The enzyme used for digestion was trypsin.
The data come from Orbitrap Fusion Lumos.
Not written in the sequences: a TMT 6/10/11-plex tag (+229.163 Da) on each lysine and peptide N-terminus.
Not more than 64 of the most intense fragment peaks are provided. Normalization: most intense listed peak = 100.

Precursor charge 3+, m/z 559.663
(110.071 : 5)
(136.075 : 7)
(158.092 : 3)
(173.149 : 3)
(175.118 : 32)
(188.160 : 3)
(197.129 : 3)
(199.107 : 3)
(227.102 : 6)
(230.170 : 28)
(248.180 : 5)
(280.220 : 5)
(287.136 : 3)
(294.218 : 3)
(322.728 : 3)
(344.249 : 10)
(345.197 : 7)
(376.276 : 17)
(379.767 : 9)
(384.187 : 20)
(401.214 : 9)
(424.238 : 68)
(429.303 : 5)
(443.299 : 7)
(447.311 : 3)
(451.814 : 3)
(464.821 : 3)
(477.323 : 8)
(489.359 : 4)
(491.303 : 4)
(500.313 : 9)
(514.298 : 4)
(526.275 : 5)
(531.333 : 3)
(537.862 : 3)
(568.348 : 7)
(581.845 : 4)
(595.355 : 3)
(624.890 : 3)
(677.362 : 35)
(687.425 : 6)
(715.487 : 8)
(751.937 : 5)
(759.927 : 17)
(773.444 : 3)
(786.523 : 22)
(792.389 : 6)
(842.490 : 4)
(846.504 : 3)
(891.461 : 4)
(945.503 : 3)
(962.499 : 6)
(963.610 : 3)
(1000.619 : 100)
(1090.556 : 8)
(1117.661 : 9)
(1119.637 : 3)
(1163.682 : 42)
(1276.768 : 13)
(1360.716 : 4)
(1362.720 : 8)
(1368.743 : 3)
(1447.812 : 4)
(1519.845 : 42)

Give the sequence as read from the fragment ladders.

Since the precursor at m/z 559.663 has charge 3+, its neutral mass is 1675.967 Da.

The y series goes from the C-terminus, and its starting value is water plus a proton (19.018):
y1 175.118: +156.100 = R
y3 401.214: +226.096 = a gap (could be E + P, in either order)
y4 514.298: +113.084 = L/I
y5 677.362: +163.064 = Y
y6 792.389: +115.027 = D
y7 891.461: +99.072 = V
y8 962.499: +71.038 = A
y 1090.556: +128.057 = a gap (could be Q, or A + G, in either order)
Difference between MH+ and the last y ion: 586.42 = K(+229.16) with the terminal +229.16

b series (read from the N-terminus; start 1.007, a proton):
b 715.487: +714.480 = a gap (could be K(+229.16) + Q, after taking off the terminal +229.16, in either order)
b 786.523: +71.036 = A
b 1000.619: +214.096 = a gap (could be D + V, in either order)
b 1163.682: +163.063 = Y
b 1276.768: +113.086 = L/I
Last b ion to MH+ minus water: 382.20 = residues left unassigned

The steps fix K<gap 128.057>AVDYL<gap 226.096>R, where a mass stands for residues that they leave open. Each L may be isoleucine.

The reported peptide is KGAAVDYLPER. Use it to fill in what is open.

128.057: GA, 128.059 by calculation
226.096: PE, 226.095 by calculation
The peptide's calculated mass is 1675.966 Da.

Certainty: 99%
Annotation: imm. Y (136.075), y1-NH3 (158.092), y1 (175.118), internal PE-CO (199.107), internal PE (227.102), cleaved tag (230.170), y2-NH3 (287.136), b1++ (294.218), b2++ (322.728), y3-NH3 (384.187), y3 (401.214), b5++ (443.299), y4 (514.298), y5 (677.362), b3 (715.487), b10++ (751.937), b4 (786.523), y6 (792.389), y7 (891.461), y8 (962.499), b6 (1000.619), y10 (1090.556), b7 (1163.682), b8 (1276.768)